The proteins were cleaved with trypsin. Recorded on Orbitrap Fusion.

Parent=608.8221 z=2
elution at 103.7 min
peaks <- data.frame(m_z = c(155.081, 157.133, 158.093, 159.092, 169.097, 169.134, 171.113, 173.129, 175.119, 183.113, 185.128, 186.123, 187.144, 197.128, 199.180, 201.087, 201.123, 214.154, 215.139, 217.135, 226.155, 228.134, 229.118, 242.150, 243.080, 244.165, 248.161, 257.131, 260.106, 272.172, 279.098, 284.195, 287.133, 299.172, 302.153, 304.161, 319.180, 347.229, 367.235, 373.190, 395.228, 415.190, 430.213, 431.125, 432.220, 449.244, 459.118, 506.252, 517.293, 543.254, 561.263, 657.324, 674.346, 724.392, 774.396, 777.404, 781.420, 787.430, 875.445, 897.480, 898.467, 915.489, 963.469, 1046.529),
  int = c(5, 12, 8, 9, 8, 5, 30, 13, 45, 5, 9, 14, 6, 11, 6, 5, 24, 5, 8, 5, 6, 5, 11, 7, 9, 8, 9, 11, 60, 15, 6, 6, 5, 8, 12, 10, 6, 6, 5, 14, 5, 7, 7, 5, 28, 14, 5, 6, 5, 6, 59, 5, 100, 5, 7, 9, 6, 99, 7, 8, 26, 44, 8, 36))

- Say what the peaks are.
  175.119 y1, 304.161 y2, 432.220 y3, 561.263 y4, 674.346 y5, 787.430 y6, 915.489 y7, 1046.529 y8, 171.113 b2, 302.153 b3, 430.213 b4, 158.093 y1-NH3, 287.133 y2-NH3, 415.190 y3-NH3, 543.254 y4-H2O, 657.324 y5-NH3, 897.480 y7-H2O, 898.467 y7-NH3, 449.244 y7-H2O^2+, 214.154 internal QL-CO, 242.150 internal QL, 260.106 internal MQ, 373.190 internal IMQ

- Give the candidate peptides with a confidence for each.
  GIMQLIEQER (confidence 99%)

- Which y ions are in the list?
  y1, y2, y3, y4, y5, y6, y7 and y8.

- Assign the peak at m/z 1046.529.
  m/z 1046.529 is due to y8, that is, the last 8 residues (MQLIEQER), charge 1+.

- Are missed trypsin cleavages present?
  None were missed.

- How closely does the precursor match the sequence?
  Compared with the calculated m/z (608.8214), the error amounts to +1.2 ppm.